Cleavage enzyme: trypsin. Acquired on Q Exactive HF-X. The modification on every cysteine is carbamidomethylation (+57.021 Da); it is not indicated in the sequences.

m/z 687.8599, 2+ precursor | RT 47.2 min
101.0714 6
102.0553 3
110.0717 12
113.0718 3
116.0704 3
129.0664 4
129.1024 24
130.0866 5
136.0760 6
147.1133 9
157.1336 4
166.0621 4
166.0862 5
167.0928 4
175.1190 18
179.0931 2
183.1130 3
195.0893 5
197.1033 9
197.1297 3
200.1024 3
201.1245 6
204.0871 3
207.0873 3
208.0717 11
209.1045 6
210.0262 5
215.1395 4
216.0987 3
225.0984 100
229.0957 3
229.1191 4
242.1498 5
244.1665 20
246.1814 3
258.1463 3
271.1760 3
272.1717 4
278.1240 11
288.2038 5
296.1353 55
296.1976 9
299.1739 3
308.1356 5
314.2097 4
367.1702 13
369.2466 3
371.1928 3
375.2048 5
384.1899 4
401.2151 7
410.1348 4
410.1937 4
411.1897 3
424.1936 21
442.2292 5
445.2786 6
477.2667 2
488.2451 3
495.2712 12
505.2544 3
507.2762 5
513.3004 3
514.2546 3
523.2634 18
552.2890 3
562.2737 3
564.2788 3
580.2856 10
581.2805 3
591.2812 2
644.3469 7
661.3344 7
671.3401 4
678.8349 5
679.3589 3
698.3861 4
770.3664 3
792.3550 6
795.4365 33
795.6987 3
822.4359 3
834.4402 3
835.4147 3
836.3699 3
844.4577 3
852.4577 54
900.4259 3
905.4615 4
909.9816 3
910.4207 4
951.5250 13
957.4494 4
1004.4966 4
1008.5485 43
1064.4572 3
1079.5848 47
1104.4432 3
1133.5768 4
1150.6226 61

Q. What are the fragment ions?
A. 175.1190 -> y1 +R; 401.2151 -> y3 +PE; 488.2451 -> y4 +S; 698.3861 -> y6 +PL; 795.4365 -> y7 +P; 852.4577 -> y8 +G; 951.5250 -> y9 +V; 1008.5485 -> y10 +G; 1079.5848 -> y11 +A; 1150.6226 -> y12 +A; 644.3469 -> y13++ +H; 225.0984 -> b2 +SH; 296.1353 -> b3 +A; 367.1702 -> b4 +A; 424.1936 -> b5 +G; 523.2634 -> b6 +V; 580.2856 -> b7 +G; 384.1899 -> y3-NH3; 834.4402 -> y8-H2O; 207.0873 -> b2-H2O; 278.1240 -> b3-H2O; 505.2544 -> b6-H2O; 562.2737 -> b7-H2O; 197.1033 -> a2; 495.2712 -> a6; 552.2890 -> a7; 101.0714 -> internal-AG-CO; 129.0664 -> internal-AG; 183.1130 -> internal-LS-H2O; 200.1024 -> internal-AAG; 201.1245 -> internal-LS; 209.1045 -> internal-HA; 299.1739 -> internal-AAGV; 102.0553 -> immonium E; 110.0717 -> immonium H

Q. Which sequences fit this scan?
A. SHAAGVGPPLSPER - 99%